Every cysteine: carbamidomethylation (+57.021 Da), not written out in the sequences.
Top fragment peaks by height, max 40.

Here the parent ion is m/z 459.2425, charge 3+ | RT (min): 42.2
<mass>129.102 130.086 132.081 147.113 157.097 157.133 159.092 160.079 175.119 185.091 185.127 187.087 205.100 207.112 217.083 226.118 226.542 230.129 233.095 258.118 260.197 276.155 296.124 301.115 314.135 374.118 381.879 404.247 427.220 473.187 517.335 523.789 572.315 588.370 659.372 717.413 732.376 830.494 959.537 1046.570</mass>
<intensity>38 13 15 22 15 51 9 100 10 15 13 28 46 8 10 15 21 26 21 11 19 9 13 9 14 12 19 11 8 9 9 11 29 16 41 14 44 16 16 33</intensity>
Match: MTPSELEALKEK
Match probability: 99%
Modifications: none
Chemical formula: C59H102N14O21S
Intensity explained: 43%
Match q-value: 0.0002
Residues whose order the peaks leave open: M1-T2
Ion assignments:
129.102  y1-H2O
130.086  y1-NH3
147.113  y1
205.100  a2
233.095  b2
276.155  y2
296.124  int PSE-H2O
314.135  int PSE
381.879  y10+++
404.247  y3
427.220  int PSEL
517.335  y4
523.789  y9++
572.315  y10++
588.370  y5
717.413  y6
830.494  y7
959.537  y8
1046.570  y9

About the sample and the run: The biological material was derived from Fervidobacterium changbaicum. Experimental condition: strain: CBS-1; genome: CP026721. The protease here was trypsin. Run on Orbitrap Exploris 480.